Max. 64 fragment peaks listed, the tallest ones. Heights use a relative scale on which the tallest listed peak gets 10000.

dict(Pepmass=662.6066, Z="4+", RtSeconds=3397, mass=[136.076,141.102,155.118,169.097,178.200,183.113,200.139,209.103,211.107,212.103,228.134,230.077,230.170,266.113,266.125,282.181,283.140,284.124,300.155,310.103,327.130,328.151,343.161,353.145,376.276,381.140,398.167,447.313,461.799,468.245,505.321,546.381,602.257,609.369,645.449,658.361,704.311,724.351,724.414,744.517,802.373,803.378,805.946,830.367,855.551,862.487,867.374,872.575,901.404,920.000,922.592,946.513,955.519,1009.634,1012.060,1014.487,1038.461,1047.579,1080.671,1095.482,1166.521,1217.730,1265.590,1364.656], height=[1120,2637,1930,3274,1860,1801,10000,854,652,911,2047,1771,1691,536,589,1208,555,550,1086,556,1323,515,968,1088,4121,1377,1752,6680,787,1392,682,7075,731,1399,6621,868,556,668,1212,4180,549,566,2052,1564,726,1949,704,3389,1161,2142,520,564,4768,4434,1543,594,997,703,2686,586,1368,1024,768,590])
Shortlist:
1. NIDNPAIADIYTEHAHQVVVAK[TMT6plex], very strong
PTMs: a TMT 6/10/11-plex tag on K22
Theoretical neutral mass: 2646.3969 Da
Bonds covered: 18 of 21
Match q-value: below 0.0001
Protein match: WD repeat-containing protein 1 (Wdr1, O88342)
Residues: 44-65
Peak annotations: a2 (200.139); y3 (546.381); y2 (447.313); y4 (645.449); y15 2+ (955.519); y7 (1009.634); y5 (744.517); y1 (376.276); y6 (872.575); PA internal (169.097); y8 (1080.671); PA-CO internal (141.102); y14 2+ (920.000); y12 2+ (805.946); b2 (228.134); y13 2+ (862.487); DN internal (230.077); DNPA internal (398.167); cleaved tag (230.170); y16 2+ (1012.060); y9 2+ (609.369); PAIAD internal (468.245); DNP internal (327.130); y11 2+ (724.414); PAI internal (282.181); imm Y (136.076); IAD internal (300.155); y9 (1217.730); b3 (343.161); NP internal (212.103); HA internal (209.103); y6-NH3 (855.551); y17 2+ (1047.579); y7 2+ (505.321); b2-NH3 (211.107); HQ internal (266.125); y15-H2O 2+ (946.513); NPA internal (283.140)

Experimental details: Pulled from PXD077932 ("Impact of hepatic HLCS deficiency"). The sample under study is from Mus musculus. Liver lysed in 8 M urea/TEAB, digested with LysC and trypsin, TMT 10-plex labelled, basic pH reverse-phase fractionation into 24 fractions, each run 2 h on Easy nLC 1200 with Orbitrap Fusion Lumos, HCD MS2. Sample conditions: run type: fraction series; material: liver; genotype: Hlcs floxed; time: 24 h fasted; tmt mix: eGFP-injected control and iCre-injected Hlcs liver knockout; fraction: 17. The peptides come from proteins digested with trypsin. The instrument in this experiment was Orbitrap Fusion Lumos; ions were fragmented by HCD.